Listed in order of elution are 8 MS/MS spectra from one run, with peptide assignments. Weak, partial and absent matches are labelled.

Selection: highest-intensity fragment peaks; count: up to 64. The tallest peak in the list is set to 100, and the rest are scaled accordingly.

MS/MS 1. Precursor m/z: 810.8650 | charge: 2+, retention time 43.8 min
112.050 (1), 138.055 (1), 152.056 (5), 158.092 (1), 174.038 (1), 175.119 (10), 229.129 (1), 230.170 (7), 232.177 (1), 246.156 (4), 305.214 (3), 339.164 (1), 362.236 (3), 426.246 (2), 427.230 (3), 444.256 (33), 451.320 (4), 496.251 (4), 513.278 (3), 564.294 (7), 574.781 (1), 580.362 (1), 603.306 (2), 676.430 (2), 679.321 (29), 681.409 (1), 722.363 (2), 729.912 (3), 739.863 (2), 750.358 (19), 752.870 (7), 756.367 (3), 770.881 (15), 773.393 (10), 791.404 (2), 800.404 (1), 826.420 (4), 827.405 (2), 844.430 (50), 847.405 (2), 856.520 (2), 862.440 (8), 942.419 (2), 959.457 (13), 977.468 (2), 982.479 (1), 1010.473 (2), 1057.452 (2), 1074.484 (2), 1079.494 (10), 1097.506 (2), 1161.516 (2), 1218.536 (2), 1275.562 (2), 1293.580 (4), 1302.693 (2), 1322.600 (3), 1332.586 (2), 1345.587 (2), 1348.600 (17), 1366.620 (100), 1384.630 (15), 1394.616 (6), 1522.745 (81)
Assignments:
175.119: y1
246.156: y2
444.256: y4
362.236: b1
564.294: b3
679.321: b4
750.358: b5
847.405: b6
1010.473: b7
158.092: y1-NH3
229.129: y2-NH3
426.246: y4-H2O
427.230: y4-NH3
513.278: y5-H3PO4
773.393: y7-H3PO4
844.430: y8-H3PO4
959.457: y9-H3PO4
1074.484: y10-H3PO4
1161.516: y11-H3PO4
1079.494: b8-H3PO4
722.363: a5
982.479: a7
305.214: tag ion
Top candidate: [TMTpro]-GSDDAPYS[Phospho]PTAR (confidence 99%)

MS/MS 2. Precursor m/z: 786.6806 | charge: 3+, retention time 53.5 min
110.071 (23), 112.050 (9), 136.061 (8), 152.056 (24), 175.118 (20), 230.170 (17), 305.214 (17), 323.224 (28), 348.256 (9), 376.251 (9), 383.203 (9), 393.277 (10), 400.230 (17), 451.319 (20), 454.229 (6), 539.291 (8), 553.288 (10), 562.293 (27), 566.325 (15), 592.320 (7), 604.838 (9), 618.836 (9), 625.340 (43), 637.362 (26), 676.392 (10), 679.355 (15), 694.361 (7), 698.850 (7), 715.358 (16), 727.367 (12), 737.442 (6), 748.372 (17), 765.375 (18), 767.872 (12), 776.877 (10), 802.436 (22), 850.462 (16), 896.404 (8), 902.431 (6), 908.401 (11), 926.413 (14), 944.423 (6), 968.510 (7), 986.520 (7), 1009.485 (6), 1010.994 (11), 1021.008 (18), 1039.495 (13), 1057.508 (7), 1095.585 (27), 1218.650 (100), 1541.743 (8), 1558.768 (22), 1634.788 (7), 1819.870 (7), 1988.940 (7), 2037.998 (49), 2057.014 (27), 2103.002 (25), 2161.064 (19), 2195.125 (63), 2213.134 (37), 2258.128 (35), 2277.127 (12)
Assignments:
175.118: y1
676.392: b4
592.320: y6-H3PO4
679.355: y7-H3PO4
926.413: y9-H3PO4
1039.495: y10-H3PO4
802.436: b6-H3PO4
986.520: b8-H3PO4
562.293: b9-H3PO4²⁺
618.836: b10-H3PO4²⁺
698.850: b11-H3PO4²⁺
110.071: imm. H
305.214: tag ion
Top candidate: [TMTpro]-NSGLGS[Phospho]PSHLC[Carbamidomethyl]SSPPGPS[Phospho]R (confidence 60%); alternatively [TMTpro]-NSGLGS[Phospho]PSHLC[Carbamidomethyl]SS[Phospho]PPGPSR (confidence 30%); alternatively [TMTpro]-NSGLGSPS[Phospho]HLC[Carbamidomethyl]SSPPGPS[Phospho]R (confidence 5%)
Same sequence; the site is what is uncertain.

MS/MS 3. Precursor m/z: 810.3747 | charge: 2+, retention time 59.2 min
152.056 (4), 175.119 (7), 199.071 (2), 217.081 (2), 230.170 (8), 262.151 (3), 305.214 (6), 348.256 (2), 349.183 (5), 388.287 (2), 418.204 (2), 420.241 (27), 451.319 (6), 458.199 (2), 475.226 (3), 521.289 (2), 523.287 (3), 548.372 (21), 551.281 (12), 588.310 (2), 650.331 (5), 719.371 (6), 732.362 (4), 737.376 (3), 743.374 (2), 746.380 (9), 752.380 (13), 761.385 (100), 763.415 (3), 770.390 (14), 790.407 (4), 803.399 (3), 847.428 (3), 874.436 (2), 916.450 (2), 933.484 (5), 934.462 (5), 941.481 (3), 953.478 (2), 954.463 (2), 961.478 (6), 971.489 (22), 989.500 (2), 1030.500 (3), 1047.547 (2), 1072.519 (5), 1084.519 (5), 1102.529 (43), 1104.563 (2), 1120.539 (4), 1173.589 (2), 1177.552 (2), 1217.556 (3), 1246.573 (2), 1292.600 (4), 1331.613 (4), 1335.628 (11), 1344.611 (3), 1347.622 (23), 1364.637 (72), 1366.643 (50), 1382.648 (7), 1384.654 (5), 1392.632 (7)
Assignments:
175.119: y1
262.151: y2
349.183: y3
420.241: b1
551.281: b2
719.371: b4
790.407: b5
847.428: b6
934.462: b7
1047.547: b8
1104.563: b9
418.204: y4-H3PO4
475.226: y5-H3PO4
588.310: y6-H3PO4
732.362: y8-H3PO4
803.399: y9-H3PO4
874.436: y10-H3PO4
971.489: y11-H3PO4
1102.529: y12-H3PO4
916.450: b7-H2O
1173.589: b10-H3PO4
523.287: a2
761.385: precursor-H3PO4²⁺
305.214: tag ion
Top candidate: [TMTpro]-DMPAAGSLGS[Phospho]SSR (confidence 95%)

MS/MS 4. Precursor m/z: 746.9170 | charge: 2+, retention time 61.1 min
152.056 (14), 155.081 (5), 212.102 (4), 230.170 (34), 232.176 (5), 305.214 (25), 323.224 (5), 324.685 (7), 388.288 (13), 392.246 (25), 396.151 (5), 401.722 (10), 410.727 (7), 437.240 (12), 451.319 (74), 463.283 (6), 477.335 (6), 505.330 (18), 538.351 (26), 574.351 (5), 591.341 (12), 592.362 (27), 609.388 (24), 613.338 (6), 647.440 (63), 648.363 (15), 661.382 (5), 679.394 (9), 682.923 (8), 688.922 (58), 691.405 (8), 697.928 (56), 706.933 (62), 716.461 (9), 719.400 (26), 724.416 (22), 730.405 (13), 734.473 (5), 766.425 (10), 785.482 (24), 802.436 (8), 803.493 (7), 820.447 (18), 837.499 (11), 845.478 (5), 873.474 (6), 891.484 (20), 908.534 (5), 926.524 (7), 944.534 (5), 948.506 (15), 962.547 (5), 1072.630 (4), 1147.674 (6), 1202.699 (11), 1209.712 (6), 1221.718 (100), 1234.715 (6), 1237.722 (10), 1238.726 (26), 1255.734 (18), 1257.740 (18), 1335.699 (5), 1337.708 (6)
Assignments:
451.319: y1
647.440: y3
392.246: b1
505.330: b2
592.362: b3
679.394: b4
716.461: y4-H3PO4
803.493: y5-H3PO4
574.351: b3-H2O
661.382: b4-H2O
944.534: b7-H3PO4
477.335: a2
697.928: precursor-H3PO4²⁺
305.214: tag ion
Top candidate: [TMTpro]-SLSSS[Phospho]PVK[TMTpro] (confidence 90%); alternatively [TMTpro]-SLSS[Phospho]SPVK[TMTpro] (confidence 10%)
Same sequence; the site is what is uncertain.

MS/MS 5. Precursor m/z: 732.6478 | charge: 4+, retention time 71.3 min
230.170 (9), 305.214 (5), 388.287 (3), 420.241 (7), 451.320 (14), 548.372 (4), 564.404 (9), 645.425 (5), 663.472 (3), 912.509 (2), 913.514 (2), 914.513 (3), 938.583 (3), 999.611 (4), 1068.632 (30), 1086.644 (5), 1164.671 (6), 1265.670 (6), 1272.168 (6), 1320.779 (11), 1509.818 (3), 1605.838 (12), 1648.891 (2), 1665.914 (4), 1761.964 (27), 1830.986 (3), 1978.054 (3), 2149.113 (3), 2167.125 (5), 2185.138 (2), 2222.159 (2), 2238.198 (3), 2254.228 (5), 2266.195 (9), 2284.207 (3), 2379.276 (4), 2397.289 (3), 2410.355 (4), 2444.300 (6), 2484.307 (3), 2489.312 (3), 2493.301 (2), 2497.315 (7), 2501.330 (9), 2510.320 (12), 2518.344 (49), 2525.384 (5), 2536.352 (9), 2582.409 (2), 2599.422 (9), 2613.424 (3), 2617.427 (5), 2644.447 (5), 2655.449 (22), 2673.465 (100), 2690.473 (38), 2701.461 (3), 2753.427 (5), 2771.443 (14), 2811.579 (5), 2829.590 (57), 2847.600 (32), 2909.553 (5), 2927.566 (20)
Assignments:
451.320: y1
564.404: y2
663.472: y3
938.583: y6
1164.671: y8
1320.779: y9
1761.964: y13
420.241: b1
999.611: b3
1830.986: y14-H3PO4
1978.054: y15-H3PO4
2410.355: y16-H3PO4
1068.632: b4-H3PO4
1509.818: b8-H3PO4
1665.914: b9-H3PO4
2167.125: b14-H3PO4
2266.195: b15-H3PO4
2379.276: b16-H3PO4
2927.566: precursor
305.214: tag ion
Top candidate: [TMTpro]-DK[TMTpro]FS[Phospho]PTQDRPESSTVLK[TMTpro] (confidence 70%); alternatively [TMTpro]-DK[TMTpro]FSPT[Phospho]QDRPESSTVLK[TMTpro] (confidence 25%)
Same sequence; the site is what is uncertain.

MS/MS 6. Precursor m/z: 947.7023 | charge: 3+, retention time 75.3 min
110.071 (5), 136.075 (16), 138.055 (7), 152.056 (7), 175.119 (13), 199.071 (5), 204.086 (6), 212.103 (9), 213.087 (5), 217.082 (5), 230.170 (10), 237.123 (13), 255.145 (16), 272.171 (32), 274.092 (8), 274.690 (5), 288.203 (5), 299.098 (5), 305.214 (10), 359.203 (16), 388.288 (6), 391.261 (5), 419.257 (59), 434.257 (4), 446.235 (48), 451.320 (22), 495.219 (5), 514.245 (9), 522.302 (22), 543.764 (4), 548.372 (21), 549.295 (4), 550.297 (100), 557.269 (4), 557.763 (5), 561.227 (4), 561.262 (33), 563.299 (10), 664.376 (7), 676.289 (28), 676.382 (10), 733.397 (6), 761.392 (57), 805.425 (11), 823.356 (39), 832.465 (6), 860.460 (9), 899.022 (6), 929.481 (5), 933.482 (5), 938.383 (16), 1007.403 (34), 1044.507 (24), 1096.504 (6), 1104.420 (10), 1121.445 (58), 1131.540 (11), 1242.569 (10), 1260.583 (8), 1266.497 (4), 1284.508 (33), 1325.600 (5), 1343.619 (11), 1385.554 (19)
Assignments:
175.119: y1
272.171: y2
359.203: y3
446.235: y4
561.262: y5
676.289: y6
823.356: y7
938.383: y8
419.257: b1
550.297: b2
761.392: b4
860.460: b5
255.145: y2-NH3
1007.403: y9-H3PO4
1121.445: y10-H3PO4
561.227: y10-H3PO4²⁺
1284.508: y11-H3PO4
1385.554: y12-H3PO4
929.481: b6-H3PO4
1044.507: b7-H3PO4
1131.540: b8-H3PO4
1260.583: b9-H3PO4
391.261: a1
522.302: a2
733.397: a4
832.465: a5
199.071: int SE-H2O
212.103: int PN
217.082: int SE
136.075: imm. Y
305.214: tag ion
Top candidate: [TMTpro]-NMPNVS[Phospho]DSETYNS[Phospho]DFDDSSPR (confidence 85%); alternatively [TMTpro]-NMPNVSDS[Phospho]ETYNS[Phospho]DFDDSSPR (confidence 10%)
Same sequence; the site is what is uncertain.

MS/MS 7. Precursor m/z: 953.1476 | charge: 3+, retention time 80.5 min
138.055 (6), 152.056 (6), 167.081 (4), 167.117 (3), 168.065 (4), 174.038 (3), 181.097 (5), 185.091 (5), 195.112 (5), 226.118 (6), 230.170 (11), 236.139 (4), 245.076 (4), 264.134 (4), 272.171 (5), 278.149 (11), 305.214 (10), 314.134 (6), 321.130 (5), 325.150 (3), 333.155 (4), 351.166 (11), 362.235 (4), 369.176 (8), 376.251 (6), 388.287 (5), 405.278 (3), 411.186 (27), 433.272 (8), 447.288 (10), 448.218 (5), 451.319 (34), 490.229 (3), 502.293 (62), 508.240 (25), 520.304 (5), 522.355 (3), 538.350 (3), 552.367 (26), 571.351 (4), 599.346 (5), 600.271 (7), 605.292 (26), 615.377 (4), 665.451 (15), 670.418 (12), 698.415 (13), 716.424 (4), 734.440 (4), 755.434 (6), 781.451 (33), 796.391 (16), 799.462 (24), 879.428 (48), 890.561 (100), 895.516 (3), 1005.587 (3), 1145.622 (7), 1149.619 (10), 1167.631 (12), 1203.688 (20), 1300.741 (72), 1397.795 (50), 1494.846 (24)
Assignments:
451.319: y1
552.367: y2
665.451: y3
890.561: y5
1005.587: y6
1203.688: y8
1300.741: y9
1397.795: y10
1494.846: y11
362.235: b1
433.272: b2
600.271: b3
796.391: b5
502.293: b3-H3PO4
599.346: b4-H3PO4
698.415: b5-H3PO4
799.462: b6-H3PO4
879.428: b6-H2O
405.278: a2
167.081: int PS-H2O
167.117: int PP-CO
185.091: int PS
195.112: int PP
226.118: int PQ
314.134: int PTD
411.186: int PPTD
508.240: int PPPTD
605.292: int PPPPTD
305.214: tag ion
Top candidate: [TMTpro]-GAS[Phospho]PVTPSTT[Phospho]PPPPTDPQLTK[TMTpro] (confidence 50%); alternatively [TMTpro]-GAS[Phospho]PVTPS[Phospho]TTPPPPTDPQLTK[TMTpro] (confidence 30%); alternatively [TMTpro]-GAS[Phospho]PVTPST[Phospho]TPPPPTDPQLTK[TMTpro] (confidence 15%); alternatively [TMTpro]-GAS[Phospho]PVT[Phospho]PSTTPPPPTDPQLTK[TMTpro] (confidence 5%)
Same sequence; the site is what is uncertain.

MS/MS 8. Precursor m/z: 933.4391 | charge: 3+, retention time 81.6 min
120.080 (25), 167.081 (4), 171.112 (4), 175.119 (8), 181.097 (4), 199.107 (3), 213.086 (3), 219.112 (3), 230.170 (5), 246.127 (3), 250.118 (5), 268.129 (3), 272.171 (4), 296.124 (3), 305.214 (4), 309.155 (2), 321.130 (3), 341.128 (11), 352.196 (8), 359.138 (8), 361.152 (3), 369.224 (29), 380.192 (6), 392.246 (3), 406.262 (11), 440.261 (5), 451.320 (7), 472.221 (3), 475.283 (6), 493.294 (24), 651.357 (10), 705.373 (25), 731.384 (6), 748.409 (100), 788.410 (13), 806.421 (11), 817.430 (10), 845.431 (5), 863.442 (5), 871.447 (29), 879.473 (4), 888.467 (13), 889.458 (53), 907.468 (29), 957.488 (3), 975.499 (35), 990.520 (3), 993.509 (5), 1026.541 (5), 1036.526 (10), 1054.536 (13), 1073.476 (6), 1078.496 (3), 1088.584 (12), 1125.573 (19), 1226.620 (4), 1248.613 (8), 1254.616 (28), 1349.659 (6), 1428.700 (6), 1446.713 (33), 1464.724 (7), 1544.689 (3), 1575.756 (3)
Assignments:
175.119: y1
272.171: y2
369.224: y3
440.261: y4
651.357: y6
748.409: y7
1073.476: y10
1544.689: y14
406.262: b1
493.294: b2
705.373: b4
806.421: b5
907.468: b6
1054.536: b7
1125.573: b8
1254.616: b9
352.196: y3-NH3
731.384: y7-NH3
817.430: y8-H3PO4
888.467: y9-H3PO4
975.499: y10-H3PO4
1088.584: y11-H3PO4
1248.613: y12-H3PO4
1349.659: y13-H3PO4
1446.713: y14-H3PO4
1575.756: y15-H3PO4
475.283: b2-H2O
788.410: b5-H2O
889.458: b6-H2O
1036.526: b7-H2O
879.473: a6
1026.541: a7
1226.620: a9
171.112: int PT-CO
181.097: int PT-H2O
199.107: int PT
213.086: int PD
219.112: int FA
309.155: int PPN
341.128: int PTC[Carbamidomethyl]-H2O
359.138: int PTC[Carbamidomethyl]
361.152: int C[Carbamidomethyl]LS
380.192: int PPNA
472.221: int PTC[Carbamidomethyl]L
120.080: imm. F
305.214: tag ion
Top candidate: [TMTpro]-TSPDTTFAEPTC[Carbamidomethyl]LSAS[Phospho]PPNAPPR (confidence 99%)

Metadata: Species sampled: Mus musculus. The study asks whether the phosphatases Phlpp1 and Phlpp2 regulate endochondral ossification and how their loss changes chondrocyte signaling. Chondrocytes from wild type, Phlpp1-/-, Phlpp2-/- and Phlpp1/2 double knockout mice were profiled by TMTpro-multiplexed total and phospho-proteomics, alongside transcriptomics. Sample conditions: material: chondrocytes; extract: phosphopeptide enriched (Fe-NTA); fraction: 02. Enzymatic digestion was performed using trypsin. Tandem mass spectra were obtained on Orbitrap Fusion Lumos.